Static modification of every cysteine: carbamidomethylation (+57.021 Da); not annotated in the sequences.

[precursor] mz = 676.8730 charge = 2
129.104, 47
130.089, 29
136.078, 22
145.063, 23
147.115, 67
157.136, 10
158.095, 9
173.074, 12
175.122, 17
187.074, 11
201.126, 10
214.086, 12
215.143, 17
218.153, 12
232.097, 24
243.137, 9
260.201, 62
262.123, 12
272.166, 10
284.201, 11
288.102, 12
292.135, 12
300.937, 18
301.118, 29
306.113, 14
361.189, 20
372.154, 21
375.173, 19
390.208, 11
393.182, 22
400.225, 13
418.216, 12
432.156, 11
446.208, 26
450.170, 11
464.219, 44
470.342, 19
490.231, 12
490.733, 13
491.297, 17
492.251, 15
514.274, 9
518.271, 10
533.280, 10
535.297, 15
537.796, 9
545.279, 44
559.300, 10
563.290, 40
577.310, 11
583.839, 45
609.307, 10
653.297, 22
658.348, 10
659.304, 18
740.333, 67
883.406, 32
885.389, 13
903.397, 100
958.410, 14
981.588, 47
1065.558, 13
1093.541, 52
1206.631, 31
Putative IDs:
1) ADNAPEREPILK (firm)
Mods: none
Elemental formula: C58H97N17O20
Calculated mass: 1351.7096 Da
Intensity explained: 37%
Taxon: Brochothrix thermosphacta
Observed mass: 1351.731 Da
Residues the ladder does not order: A1-D2, P5-E8
Fragment matches:
129.104, 47 y(1)-H2O
130.089, 29 y(1)-NH3
136.078, 22 unassigned
145.063, 23 unassigned
147.115, 67 y(1)
157.136, 10 unassigned
158.095, 9 unassigned
173.074, 12 unassigned
175.122, 17 unassigned
187.074, 11 b(2)
201.126, 10 unassigned
214.086, 12 unassigned
215.143, 17 unassigned
218.153, 12 unassigned
232.097, 24 unassigned
243.137, 9 unassigned
260.201, 62 y(2)
262.123, 12 unassigned
272.166, 10 unassigned
284.201, 11 unassigned
288.102, 12 unassigned
292.135, 12 unassigned
300.937, 18 unassigned
301.118, 29 b(3)
306.113, 14 unassigned
361.189, 20 unassigned
372.154, 21 b(4)
375.173, 19 unassigned
390.208, 11 unassigned
393.182, 22 unassigned
400.225, 13 unassigned
418.216, 12 unassigned
432.156, 11 unassigned
446.208, 26 unassigned
450.170, 11 unassigned
464.219, 44 unassigned
470.342, 19 y(4)
490.231, 12 unassigned
490.733, 13 b(9)²⁺
491.297, 17 y(8)²⁺
492.251, 15 unassigned
514.274, 9 unassigned
518.271, 10 unassigned
533.280, 10 unassigned
535.297, 15 unassigned
537.796, 9 unassigned
545.279, 44 unassigned
559.300, 10 unassigned
563.290, 40 unassigned
577.310, 11 unassigned
583.839, 45 y(10)²⁺
609.307, 10 internal PEREP
653.297, 22 unassigned
658.348, 10 unassigned
659.304, 18 unassigned
740.333, 67 unassigned
883.406, 32 b(8)
885.389, 13 unassigned
903.397, 100 unassigned
958.410, 14 unassigned
981.588, 47 y(8)
1065.558, 13 unassigned
1093.541, 52 b(10)
1206.631, 31 b(11)

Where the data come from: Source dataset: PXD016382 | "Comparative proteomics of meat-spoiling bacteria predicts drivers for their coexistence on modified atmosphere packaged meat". Experimental condition: material: bacterial cells; medium: meat simulation medium; time: exponential growth phase. The protease used was trypsin. These are HCD spectra acquired on Q Exactive HF-X.